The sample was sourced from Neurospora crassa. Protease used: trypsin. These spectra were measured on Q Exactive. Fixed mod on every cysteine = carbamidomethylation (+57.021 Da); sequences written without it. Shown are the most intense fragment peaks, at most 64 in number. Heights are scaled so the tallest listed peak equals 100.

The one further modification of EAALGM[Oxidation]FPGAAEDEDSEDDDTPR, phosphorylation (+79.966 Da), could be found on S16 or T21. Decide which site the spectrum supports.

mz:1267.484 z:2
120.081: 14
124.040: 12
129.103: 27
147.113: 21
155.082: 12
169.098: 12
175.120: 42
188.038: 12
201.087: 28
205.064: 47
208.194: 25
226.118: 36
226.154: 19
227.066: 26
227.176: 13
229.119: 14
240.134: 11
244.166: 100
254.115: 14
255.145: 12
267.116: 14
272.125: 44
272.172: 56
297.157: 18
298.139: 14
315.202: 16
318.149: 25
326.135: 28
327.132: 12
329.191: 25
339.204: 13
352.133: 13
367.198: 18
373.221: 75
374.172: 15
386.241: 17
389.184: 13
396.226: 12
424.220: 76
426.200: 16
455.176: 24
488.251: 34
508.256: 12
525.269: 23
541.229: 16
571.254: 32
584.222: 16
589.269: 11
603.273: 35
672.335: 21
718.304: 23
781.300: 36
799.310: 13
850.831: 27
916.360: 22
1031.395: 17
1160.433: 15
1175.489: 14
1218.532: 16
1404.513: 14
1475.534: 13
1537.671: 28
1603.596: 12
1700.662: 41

When tested against y3+ at 373.221, y4+ at 488.251 and y5+ at 603.273, the placement at S16 holds and the placement at T21 does not. The modification resides on S16; written in full, EAALGM[Oxidation]FPGAAEDEDS[Phospho]EDDDTPR.

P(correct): 99%
Fragment annotation: 120.08 = immonium F | 155.08 = int(PG) | 175.12 = y1+ | 201.09 = b2+ | 205.06 = int(GM[Oxidation]) | 226.12 = int(PGA) | 254.12 = b3-H2O+ | 255.15 = y2-NH3+ | 272.13 = b3+ | 272.17 = y2+ | 297.16 = int(PGAA) | 318.15 = int(LGM[Oxidation]) | 352.13 = int(GM[Oxidation]F) | 367.20 = b4-H2O+ | 373.22 = y3+ | 389.18 = int(ALGM[Oxidation]) | 424.22 = b5-H2O+ | 426.20 = int(PGAAE) | 488.25 = y4+ | 525.27 = b6-CH4SO+ | 541.23 = int(PGAAED) | 571.25 = b6-H2O+ | 589.27 = b6+ | 603.27 = y5+ | 672.34 = b7-CH4SO+ | 718.30 = y6+ | 850.83 = y16-H3PO4++ | 916.36 = y8-H3PO4+ | 1031.40 = y9-H3PO4+ | 1160.43 = y10-H3PO4+ | 1404.51 = y12-H3PO4+ | 1475.53 = y13-H3PO4+ | 1603.60 = y15-H3PO4+ | 1700.66 = y16-H3PO4+